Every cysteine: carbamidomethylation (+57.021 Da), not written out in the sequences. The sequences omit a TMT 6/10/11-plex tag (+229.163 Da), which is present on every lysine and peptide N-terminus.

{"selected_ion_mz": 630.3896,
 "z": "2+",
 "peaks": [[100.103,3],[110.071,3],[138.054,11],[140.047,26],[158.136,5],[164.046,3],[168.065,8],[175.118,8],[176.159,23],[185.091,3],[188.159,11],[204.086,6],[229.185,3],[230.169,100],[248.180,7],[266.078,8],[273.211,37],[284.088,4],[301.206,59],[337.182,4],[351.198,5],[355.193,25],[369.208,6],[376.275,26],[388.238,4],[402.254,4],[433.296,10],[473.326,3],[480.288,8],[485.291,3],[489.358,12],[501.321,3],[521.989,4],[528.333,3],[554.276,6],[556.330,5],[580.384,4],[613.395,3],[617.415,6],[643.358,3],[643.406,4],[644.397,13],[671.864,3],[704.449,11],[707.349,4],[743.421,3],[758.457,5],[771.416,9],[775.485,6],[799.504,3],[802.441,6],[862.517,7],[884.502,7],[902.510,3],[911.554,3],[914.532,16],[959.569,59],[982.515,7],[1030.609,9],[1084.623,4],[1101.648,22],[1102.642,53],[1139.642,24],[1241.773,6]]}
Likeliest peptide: APSASQLK
Conf.: 99%
Also possible: none close
PTMs: only the fixed ones
Calculated mass: 1258.7651 Da
Bond coverage: 7 of 7
Order taken from the database: none
Ions assigned: {"230.169": "intact tag", "273.211": "a1", "301.206": "b1", "376.275": "y1", "480.288": "y7++", "485.291": "b3", "489.358": "y2", "528.333": "a4", "556.330": "b4", "617.415": "y3", "643.358": "b5", "704.449": "y4", "743.421": "a6", "758.457": "y5-NH3", "771.416": "b6", "775.485": "y5", "862.517": "y6", "884.502": "b7", "959.569": "y7"}

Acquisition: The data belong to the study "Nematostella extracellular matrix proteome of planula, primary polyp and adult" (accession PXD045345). The sample comes from Nematostella vectensis. Sample details: material: decellularized mesoglea (extracellular matrix). The digest was prepared with trypsin. Spectra were acquired on Q Exactive.